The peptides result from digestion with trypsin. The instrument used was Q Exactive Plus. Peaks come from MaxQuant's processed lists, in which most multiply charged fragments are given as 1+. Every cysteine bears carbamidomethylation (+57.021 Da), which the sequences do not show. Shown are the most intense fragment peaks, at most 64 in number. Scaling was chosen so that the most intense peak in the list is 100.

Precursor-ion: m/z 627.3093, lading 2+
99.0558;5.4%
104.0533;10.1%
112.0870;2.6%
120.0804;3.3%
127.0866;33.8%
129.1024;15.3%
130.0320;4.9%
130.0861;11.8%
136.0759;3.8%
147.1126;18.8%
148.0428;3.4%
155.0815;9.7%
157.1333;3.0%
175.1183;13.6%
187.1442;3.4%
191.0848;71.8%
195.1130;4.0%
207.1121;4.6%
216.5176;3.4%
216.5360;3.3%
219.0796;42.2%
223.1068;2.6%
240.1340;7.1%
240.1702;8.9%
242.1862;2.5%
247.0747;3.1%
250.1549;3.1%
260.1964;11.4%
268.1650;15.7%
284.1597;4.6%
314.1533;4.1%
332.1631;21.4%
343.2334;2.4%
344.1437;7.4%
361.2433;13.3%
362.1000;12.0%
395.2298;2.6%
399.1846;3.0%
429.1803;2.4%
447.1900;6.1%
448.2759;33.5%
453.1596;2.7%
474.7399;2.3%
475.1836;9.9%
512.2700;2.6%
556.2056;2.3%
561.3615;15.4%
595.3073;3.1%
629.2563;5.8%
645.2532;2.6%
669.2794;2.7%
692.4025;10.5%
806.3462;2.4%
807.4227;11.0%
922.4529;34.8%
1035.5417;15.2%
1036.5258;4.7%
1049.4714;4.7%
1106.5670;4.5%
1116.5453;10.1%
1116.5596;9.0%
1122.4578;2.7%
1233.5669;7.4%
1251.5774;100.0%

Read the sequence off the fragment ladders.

The precursor sits at m/z 627.3093 with charge 2+, so the neutral mass is 1252.604 Da.

y series | from C-terminus | start H2O + H+ (19.018):
y1 147.1126: +128.0948 = K
y2 260.1964: +113.0838 = L/I
y3 361.2433: +101.0469 = T
y4 448.2759: +87.0326 = S
y5 561.3615: +113.0856 = L/I
y6 692.4025: +131.0410 = M
y7 807.4227: +115.0202 = D
y8 922.4529: +115.0302 = D
y9 1035.5417: +113.0888 = L/I
y10 1106.5670: +71.0253 = A
What remains between the final y ion and the whole peptide (MH+)? 147.04 = M(+15.99)

b series, N-terminal residue first, counted from a proton (1.007):
b2 219.0796: +218.0723 = a gap that could be A + M(+15.99), or M + S
b3 332.1631: +113.0835 = L/I
b4 447.1900: +115.0269 = D
b 806.3462: +359.1562 = a stretch that the mass alone does not identify

So the match is M(ox)ALDDMISTLK, and its mass works out to 1252.604 Da. The steps do not tell L from I, so the letters chosen there are not shown by the ladders.

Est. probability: 0.99
Peak assignments: [(147.1126, "y1 +K"), (260.1964, "y2 +L"), (361.2433, "y3 +T"), (448.2759, "y4 +S"), (561.3615, "y5 +I"), (692.4025, "y6 +M"), (807.4227, "y7 +D"), (922.4529, "y8 +D"), (1035.5417, "y9 +L"), (1106.5670, "y10 +A"), (219.0796, "b2 +M(ox)A"), (332.1631, "b3 +L"), (447.1900, "b4 +D"), (806.3462, "b7 +DMI"), (129.1024, "y1-18"), (130.0861, "y1-17"), (242.1862, "y2-18"), (343.2334, "y3-18"), (155.0815, "b2-64"), (268.1650, "b3-64"), (314.1533, "b3-18"), (429.1803, "b4-18"), (629.2563, "b6-64"), (191.0848, "a2"), (595.3073, "precursor-64^2"), (247.0747, "internal DM"), (344.1437, "internal LDD"), (362.1000, "internal DDM"), (475.1836, "internal LDDM"), (104.0533, "Imm-M")]